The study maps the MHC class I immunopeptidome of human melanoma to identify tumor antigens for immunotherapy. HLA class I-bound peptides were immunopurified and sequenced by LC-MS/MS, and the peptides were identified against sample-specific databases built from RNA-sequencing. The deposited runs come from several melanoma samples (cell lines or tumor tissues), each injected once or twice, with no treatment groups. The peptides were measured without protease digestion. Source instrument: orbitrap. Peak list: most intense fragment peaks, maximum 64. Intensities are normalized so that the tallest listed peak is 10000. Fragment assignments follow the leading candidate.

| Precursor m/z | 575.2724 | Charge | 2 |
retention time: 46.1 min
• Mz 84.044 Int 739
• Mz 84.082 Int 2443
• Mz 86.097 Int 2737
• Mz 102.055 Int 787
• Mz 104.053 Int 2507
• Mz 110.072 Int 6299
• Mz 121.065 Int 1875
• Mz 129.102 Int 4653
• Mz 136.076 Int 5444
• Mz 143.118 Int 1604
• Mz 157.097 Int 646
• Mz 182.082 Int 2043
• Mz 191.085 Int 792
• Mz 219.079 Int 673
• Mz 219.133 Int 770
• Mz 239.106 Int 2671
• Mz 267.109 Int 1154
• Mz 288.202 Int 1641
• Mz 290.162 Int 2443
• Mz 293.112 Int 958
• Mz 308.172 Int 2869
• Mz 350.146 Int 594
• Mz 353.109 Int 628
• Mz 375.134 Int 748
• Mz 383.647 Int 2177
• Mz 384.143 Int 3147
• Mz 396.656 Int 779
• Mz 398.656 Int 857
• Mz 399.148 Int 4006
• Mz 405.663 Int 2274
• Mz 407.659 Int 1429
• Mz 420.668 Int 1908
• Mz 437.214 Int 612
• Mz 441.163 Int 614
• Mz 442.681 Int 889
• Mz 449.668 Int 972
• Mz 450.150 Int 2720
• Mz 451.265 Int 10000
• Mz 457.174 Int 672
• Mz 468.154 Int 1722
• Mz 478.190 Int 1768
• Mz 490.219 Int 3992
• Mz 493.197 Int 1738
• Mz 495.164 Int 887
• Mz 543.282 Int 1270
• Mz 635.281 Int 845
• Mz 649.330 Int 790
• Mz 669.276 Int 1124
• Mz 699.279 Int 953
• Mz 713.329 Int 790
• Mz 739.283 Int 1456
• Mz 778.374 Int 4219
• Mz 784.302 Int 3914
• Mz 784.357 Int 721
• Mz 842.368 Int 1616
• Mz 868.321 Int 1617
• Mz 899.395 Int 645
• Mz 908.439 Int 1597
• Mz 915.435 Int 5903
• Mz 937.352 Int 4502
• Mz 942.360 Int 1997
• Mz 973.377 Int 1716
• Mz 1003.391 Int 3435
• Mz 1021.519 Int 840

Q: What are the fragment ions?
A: {"y1": 182.08, "y3": 451.27, "y5": 713.33, "y6": 842.37, "y7++": 490.22, "b3": 308.17, "b4": 437.21, "b6": 699.28, "b6++": 350.15, "y5-CH4SO": 649.33, "y6-CH4SO": 778.37, "y7-CH4SO": 915.44, "b3-H2O": 290.16, "b6-CH4SO": 635.28, "a2": 143.12, "E-H2O immonium": 84.04, "L/I immonium": 86.10, "E immonium": 102.06, "M immonium": 104.05, "H immonium": 110.07, "Y immonium": 136.08}

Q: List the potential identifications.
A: GLHEM[+15.9949]DIRY
How sure: very strong
Runners-up: none in contention

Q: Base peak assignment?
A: Identity of m/z 451.265: y3 - the last 3 residues (IRY), charge 1+.

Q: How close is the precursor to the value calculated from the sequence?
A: The deviation from the calculated m/z of 575.2715 is +1.6 ppm.

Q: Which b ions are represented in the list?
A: b3, b4 and b6.